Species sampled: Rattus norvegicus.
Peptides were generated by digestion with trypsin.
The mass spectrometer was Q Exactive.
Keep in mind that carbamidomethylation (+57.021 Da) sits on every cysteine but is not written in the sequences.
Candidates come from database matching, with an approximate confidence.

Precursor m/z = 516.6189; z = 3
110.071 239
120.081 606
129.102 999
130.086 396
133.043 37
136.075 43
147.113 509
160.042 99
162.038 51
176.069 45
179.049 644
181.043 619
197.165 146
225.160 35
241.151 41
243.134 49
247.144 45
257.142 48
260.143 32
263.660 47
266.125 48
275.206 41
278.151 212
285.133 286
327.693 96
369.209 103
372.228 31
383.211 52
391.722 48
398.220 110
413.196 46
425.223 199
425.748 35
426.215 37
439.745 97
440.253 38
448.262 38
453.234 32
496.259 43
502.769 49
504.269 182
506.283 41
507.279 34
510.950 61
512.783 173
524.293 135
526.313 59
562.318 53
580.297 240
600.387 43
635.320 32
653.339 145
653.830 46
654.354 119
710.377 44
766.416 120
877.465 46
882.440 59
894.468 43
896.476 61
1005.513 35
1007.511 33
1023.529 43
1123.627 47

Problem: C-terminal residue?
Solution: Lysine (K)

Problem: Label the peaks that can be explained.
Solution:
  147.113 y1+ +K
  278.151 y2+ +M
  425.223 y3+ +F
  524.293 y4+ +V
  653.339 y5+ +E
  766.416 y6+ +L
  894.468 y7+ +Q
  580.297 y9++ +HQ
  653.830 y10++ +F
  710.377 y11++ +I
  526.313 b4+
  263.660 b4++
  327.693 b5++ +Q
  391.722 b6++ +Q
  448.262 b7++ +L
  512.783 b8++ +E
  1123.627 b9+ +V
  562.318 b9++
  129.102 y1-H2O+
  130.086 y1-NH3+
  260.143 y2-H2O+
  506.283 y4-H2O+
  635.320 y5-H2O+
  1005.513 y8-NH3+
  502.769 y8-H2O++
  225.160 b2-NH3+
  372.228 b3-NH3+
  383.211 b6-NH3++
  439.745 b7-NH3++
  504.269 b8-NH3++
  510.950 precursor-NH3+++
  243.134 internal LE
  247.144 internal VF
  257.142 internal FH-CO
  266.125 internal HQ
  285.133 internal FH
  398.220 internal IFH
  413.196 internal FHQ
  110.071 Imm-H
  120.081 Imm-F

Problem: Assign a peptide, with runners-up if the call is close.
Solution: KIFHQQLEVFMK (prob. 0.99)

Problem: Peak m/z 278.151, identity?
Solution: The ion at m/z 278.151 is y2+, corresponding to the last 2 residues (MK), charge 1+.

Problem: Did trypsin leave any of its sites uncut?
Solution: 1; cleavage was missed after K1.

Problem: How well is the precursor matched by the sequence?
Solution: A theoretical m/z of 516.6183 puts the error at +1.2 ppm.